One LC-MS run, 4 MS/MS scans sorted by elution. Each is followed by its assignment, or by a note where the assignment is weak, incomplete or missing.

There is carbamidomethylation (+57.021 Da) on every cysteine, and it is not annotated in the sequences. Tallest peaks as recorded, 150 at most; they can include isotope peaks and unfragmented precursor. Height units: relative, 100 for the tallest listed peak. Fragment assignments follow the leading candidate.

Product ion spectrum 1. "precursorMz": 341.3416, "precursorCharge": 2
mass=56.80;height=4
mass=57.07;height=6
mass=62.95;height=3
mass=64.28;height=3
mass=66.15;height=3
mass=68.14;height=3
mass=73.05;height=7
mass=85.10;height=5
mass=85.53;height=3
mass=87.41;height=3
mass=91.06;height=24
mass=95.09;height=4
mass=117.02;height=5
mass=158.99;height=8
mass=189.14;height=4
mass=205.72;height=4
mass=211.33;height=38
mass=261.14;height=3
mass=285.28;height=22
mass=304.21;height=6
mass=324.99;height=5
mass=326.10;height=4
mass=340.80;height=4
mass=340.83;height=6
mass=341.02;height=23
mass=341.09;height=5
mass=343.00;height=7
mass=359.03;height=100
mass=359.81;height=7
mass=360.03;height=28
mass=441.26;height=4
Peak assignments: none made
Candidates: not identified

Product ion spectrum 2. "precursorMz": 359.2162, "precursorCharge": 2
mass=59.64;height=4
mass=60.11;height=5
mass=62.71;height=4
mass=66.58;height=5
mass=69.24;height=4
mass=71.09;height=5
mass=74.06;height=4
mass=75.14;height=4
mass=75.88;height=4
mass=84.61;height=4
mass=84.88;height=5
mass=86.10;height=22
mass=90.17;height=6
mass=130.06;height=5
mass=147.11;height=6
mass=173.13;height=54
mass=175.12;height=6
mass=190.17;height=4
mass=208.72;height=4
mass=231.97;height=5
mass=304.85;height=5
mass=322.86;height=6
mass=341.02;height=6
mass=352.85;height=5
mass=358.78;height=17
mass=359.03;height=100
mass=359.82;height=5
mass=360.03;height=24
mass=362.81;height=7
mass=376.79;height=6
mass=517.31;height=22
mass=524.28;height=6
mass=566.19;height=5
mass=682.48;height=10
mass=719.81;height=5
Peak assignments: none made
Candidates: none found

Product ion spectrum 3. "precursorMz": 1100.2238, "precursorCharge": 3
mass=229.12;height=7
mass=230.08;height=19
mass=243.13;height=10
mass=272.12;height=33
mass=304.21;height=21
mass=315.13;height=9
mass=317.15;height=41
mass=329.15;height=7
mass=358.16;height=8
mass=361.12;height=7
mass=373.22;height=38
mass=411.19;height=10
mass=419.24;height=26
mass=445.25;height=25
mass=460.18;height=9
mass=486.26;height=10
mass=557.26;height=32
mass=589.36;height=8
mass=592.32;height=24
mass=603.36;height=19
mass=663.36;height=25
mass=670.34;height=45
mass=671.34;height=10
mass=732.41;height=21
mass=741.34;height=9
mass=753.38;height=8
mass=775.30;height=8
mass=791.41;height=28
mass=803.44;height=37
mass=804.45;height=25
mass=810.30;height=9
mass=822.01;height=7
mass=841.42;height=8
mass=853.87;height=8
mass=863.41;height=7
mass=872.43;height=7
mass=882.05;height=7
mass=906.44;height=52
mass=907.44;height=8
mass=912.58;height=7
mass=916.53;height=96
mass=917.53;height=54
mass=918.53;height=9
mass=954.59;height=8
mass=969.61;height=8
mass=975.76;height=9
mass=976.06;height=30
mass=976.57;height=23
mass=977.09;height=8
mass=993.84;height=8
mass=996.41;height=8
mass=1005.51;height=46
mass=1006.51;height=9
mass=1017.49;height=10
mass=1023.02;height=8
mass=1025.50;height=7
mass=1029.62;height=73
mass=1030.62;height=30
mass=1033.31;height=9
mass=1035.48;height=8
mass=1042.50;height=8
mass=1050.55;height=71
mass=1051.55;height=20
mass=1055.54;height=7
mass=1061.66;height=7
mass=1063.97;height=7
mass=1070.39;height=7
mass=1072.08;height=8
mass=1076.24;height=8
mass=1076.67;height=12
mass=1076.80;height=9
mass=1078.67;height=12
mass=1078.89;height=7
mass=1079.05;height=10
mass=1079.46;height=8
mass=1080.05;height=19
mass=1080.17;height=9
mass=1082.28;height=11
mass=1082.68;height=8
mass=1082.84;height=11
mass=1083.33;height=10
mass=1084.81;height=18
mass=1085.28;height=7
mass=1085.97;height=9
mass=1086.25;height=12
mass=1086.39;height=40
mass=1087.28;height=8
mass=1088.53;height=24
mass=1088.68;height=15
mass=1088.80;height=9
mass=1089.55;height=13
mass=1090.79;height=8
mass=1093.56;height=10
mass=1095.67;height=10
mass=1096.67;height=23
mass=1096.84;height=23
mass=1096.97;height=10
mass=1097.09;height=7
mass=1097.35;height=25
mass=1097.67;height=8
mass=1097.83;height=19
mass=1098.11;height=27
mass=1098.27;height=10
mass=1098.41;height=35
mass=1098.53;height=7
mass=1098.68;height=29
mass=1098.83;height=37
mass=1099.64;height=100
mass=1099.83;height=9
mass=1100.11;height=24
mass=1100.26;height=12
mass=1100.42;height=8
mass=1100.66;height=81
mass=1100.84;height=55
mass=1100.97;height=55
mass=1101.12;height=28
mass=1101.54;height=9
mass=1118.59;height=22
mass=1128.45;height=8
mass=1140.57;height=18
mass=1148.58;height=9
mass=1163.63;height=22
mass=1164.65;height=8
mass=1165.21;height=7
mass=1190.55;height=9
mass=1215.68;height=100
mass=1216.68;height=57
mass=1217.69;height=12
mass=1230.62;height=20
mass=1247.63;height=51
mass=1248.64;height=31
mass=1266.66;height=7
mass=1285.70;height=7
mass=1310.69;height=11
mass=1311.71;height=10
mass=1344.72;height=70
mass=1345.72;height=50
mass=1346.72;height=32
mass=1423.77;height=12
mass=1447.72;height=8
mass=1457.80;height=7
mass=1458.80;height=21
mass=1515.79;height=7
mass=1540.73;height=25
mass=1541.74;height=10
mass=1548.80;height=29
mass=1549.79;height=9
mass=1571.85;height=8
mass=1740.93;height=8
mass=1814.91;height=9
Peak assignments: none made
Candidates: unassigned

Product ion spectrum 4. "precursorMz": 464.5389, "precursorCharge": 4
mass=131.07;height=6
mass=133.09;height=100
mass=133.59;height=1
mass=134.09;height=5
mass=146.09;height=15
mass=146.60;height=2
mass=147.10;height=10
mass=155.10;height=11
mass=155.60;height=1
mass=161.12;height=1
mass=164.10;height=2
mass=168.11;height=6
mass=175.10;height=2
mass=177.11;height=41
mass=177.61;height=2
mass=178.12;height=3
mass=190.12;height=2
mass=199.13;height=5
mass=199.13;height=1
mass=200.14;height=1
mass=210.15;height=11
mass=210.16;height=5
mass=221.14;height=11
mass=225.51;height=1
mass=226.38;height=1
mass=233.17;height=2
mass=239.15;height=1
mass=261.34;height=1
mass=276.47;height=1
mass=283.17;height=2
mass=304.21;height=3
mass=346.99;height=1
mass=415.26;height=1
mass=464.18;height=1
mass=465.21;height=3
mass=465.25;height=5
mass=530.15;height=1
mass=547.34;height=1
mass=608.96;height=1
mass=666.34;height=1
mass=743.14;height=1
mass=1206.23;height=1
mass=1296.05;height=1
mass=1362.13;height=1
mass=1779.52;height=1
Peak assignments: none made
Candidates: none found

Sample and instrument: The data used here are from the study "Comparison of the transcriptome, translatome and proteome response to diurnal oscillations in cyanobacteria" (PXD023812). Sample origin: Synechocystis sp. PCC 6803 substr. GT-I. The sample: strain: PCC 6803 substrain GT-I; material: cells; medium: BG-11; setting: turbidostat photobioreactor, artificial day-night light regime, 7% CO2. Protease: trypsin. The fragmentation method was HCD, and the measurements were made on Q Exactive HF.